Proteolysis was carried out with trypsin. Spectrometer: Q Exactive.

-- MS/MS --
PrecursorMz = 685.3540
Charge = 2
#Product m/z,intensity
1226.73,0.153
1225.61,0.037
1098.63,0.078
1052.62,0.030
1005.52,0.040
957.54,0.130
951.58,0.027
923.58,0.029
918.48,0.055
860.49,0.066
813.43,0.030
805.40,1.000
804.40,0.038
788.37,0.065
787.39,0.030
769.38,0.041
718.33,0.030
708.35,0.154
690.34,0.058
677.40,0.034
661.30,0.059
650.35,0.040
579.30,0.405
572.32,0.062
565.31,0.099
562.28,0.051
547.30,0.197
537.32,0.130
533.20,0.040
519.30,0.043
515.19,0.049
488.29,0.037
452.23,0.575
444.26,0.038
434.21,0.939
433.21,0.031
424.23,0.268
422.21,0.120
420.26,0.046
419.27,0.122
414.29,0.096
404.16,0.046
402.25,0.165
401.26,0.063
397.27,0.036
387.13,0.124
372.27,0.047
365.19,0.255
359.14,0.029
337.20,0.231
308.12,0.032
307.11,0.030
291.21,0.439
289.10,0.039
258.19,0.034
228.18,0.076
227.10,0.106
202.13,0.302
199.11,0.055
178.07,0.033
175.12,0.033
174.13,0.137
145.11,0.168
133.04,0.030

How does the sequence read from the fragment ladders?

A neutral mass of 1368.693 Da follows from the precursor at m/z 685.3540 with charge 2+.

We read the y series from the C-terminus, starting from water plus a proton (19.018):
y1 291.21: +272.19 = K(+144.10)
y2 419.27: +128.06 = Q
y3 579.30: +160.03 = C(+57.02)
y4 708.35: +129.05 = E
y5 805.40: +97.05 = P
y6 918.48: +113.08 = L/I
y7 1005.52: +87.04 = S
From the last y ion up to MH+: 364.18 = possibly G + Y, after taking off the terminal +144.10

b series, read from the N-terminus, starting from a proton (1.007):
b1 202.13: +201.12 = G with the terminal +144.10
b2 365.19: +163.06 = Y
b3 452.23: +87.04 = S
b4 565.31: +113.08 = L/I

We match the spectrum to [iTRAQ4plex]-GYSIPEC[Carbamidomethyl]QK[iTRAQ4plex], calculated mass 1368.695 Da. These steps cannot tell L from I.

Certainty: near certain, 99%
Assigned peaks: y5+ 805.40 | b3-H2O+ 434.21 | b3+ 452.23 | y1+ 291.21 | y3+ 579.30 | b1+ 202.13 | a3+ 424.23 | b2+ 365.19 | a2+ 337.20 | b4-H2O+ 547.30 | whole tag 145.11 | y2-NH3+ 402.25 | y4+ 708.35 | a1+ 174.13 | a4+ 537.32 | internal-PEC[Carbamidomethyl] 387.13 | y2+ 419.27 | internal-PE 227.10 | b4+ 565.31 | y5-NH3+ 788.37 | y2-H2O+ 401.26 | y4-H2O+ 690.34 | y6+ 918.48 | internal-PE-CO 199.11 | y3-NH3+ 562.28 | internal-PEC[Carbamidomethyl]Q 515.19 | y7+ 1005.52 | internal-C[Carbamidomethyl]Q 289.10 | imm(C(cam)) 133.04 | y5-H2O+ 787.39